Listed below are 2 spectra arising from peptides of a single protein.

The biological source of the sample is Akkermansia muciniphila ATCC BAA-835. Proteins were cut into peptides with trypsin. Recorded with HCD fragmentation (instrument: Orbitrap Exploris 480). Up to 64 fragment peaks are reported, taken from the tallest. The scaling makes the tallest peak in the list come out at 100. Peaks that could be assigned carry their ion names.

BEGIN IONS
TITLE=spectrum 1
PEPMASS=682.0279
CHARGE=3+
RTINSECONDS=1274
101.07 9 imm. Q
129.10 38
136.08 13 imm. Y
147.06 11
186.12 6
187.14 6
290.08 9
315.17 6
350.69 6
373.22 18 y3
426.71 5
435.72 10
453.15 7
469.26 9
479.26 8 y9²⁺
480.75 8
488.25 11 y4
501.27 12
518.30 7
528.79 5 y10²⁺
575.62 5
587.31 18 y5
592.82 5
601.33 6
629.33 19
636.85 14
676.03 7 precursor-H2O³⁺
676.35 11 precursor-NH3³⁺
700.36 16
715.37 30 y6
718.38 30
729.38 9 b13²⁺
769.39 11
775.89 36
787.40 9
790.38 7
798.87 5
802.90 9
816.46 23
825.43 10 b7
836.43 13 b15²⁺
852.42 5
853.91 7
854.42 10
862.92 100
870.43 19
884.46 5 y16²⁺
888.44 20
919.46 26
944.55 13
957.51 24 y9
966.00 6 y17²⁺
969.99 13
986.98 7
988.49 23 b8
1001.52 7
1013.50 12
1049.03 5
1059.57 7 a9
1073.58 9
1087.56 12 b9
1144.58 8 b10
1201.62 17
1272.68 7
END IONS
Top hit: IYTRFSGYVGGKQVDTPR
Est. probability: 0.99

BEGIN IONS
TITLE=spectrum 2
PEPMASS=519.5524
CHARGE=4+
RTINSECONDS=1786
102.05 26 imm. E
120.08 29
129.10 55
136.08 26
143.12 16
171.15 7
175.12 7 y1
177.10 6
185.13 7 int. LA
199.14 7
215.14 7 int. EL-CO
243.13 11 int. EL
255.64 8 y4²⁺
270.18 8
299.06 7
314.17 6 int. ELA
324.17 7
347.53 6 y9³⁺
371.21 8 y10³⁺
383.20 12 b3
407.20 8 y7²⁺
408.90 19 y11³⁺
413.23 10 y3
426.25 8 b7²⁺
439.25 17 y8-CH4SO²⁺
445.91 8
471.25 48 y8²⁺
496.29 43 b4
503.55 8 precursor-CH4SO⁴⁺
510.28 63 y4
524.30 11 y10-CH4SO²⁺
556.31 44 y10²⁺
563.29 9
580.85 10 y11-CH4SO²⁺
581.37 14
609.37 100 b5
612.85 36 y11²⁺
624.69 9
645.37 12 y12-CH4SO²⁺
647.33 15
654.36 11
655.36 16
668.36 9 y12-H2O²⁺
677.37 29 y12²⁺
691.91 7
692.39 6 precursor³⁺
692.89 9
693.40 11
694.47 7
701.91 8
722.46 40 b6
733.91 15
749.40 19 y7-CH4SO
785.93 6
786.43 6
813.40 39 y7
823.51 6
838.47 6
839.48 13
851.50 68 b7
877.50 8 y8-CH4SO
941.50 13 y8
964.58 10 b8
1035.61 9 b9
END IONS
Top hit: RPELLLELAVKGM(+15.99)VPHTR
Est. probability: 0.99

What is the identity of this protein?
Large ribosomal subunit protein uL13 (rplM, B2URH4).

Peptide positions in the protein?
IYTRFSGYVGGKQVDTPR (73-90), RPELLLELAVKGMVPHTR (96-113).

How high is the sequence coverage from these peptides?
Covered residues: 36/142 (25%).